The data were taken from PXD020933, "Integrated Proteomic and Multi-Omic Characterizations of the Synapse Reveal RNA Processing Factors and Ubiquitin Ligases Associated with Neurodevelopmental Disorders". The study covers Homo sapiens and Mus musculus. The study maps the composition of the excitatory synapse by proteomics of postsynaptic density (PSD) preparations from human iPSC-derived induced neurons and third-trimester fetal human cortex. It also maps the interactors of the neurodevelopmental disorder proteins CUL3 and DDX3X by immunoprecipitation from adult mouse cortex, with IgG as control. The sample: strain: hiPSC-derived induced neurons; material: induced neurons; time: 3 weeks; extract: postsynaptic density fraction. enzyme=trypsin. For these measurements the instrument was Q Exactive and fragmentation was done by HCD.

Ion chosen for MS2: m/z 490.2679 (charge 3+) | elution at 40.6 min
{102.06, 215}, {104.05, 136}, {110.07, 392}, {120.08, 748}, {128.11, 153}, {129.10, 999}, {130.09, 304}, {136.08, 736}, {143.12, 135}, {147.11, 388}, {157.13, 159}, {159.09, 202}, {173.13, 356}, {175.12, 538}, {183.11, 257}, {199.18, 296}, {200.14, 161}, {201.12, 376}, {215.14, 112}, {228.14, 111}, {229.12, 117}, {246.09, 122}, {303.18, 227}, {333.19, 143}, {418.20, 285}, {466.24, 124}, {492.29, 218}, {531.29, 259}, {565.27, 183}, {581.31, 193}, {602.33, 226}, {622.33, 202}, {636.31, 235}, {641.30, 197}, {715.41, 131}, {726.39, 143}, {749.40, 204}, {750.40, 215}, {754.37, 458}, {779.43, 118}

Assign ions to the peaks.
175.12 y1+
303.18 y3+
418.20 y4+
531.29 y5+
602.33 y6+
641.30 b6+
715.41 y7+

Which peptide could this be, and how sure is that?
SQRDPGILALN[Deamidated]GAR (99%)

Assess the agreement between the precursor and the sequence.
Calculation gives m/z 490.2671, hence an error of +1.7 ppm.

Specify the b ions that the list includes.
b6.

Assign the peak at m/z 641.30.
m/z 641.30 is due to b6+, that is, the first 6 residues (SQRDPG), charge 1+.

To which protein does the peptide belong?
Immunoglobulin superfamily DCC subclass member 3 (IGDCC3, Q8IVU1, Homo sapiens), residues 685 to 698.